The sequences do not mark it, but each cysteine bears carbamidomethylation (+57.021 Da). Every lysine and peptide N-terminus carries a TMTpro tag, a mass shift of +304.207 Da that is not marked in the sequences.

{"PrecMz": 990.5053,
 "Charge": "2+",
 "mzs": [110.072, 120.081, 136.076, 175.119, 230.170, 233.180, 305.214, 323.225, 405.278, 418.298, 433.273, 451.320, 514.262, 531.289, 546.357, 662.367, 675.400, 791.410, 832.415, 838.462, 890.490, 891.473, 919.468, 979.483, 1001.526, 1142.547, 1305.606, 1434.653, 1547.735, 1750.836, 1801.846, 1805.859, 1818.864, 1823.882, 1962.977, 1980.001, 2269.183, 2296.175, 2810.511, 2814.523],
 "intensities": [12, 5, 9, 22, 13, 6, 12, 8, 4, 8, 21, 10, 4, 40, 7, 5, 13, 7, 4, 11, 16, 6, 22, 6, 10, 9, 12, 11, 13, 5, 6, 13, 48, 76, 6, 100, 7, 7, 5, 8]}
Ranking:
  QIEYYFSVDNLER	99%
Molecular formula: C84[13C]7H135N19[15N]2O28
Calculated monoisotopic mass: 1978.9961 Da
Mass error: -0.0 ppm
Explained intensity: 52%
Bond coverage: 8 of 12
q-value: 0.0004
Taxon: Python bivittatus
Precursor neutral mass: 1978.996 Da
Fragment matches: 1980.001 (precursor); 531.289 (y4); 175.119 (y1); 433.273 (b1); 1547.735 (y12); 675.400 (b3); 1305.606 (y10); 305.214 (whole tag); 1434.653 (y11); 838.462 (b4); 1001.526 (b5); 1142.547 (y9); 136.076 (immonium Y); 546.357 (b2); 979.483 (y8); 120.081 (immonium F); 405.278 (a1); 514.262 (y4-NH3); 832.415 (y7)

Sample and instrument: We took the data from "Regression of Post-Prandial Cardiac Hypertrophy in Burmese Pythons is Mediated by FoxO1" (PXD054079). The sample was prepared from Python bivittatus. The sample: material: heart ventricle tissue; mixed: pooled feeding timepoints (TMT multiplex). The enzyme used for digestion was trypsin. The spectra were recorded on Q Exactive HF-X. Peaks come from MaxQuant's processed lists, in which most multiply charged fragments are given as 1+.